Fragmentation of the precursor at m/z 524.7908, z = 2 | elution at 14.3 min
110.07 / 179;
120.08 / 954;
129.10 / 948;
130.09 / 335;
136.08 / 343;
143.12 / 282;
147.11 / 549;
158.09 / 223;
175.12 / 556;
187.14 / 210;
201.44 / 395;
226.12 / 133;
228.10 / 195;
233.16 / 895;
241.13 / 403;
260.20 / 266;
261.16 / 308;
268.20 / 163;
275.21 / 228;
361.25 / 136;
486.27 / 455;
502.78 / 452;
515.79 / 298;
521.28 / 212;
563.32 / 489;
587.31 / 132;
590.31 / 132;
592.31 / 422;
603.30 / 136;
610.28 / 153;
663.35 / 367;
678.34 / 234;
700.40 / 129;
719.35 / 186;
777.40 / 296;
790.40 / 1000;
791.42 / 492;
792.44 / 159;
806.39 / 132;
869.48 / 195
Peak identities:
mz,ion
175.12,y1 +R
563.32,y5
678.34,y6 +D
791.42,y7 +I
486.27,b4
587.31,b5 +T
700.40,b6 +L
158.09,y1-NH3
241.13,b2-NH3
515.79,precursor-H2O++
Peptide call: TRIDTLSSR (high, 99%)
Modified residues: none | Elemental formula: C42H77N15O16 | Calculated mass: 1047.5673 Da | Mass error: -0.2 ppm | Cleavages seen: 6 of 8 | Protein: alcohol-forming fatty acyl-CoA reductase (NADPH) (GEV33_009973, A0A8J6HE78)

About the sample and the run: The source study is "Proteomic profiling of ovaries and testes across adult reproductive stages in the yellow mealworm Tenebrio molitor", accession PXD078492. Source organism: Tenebrio molitor. Sample details: material: ovary; time: 1 days post-eclosion. The digesting enzyme was trypsin. Acquired on Q Exactive HF with HCD.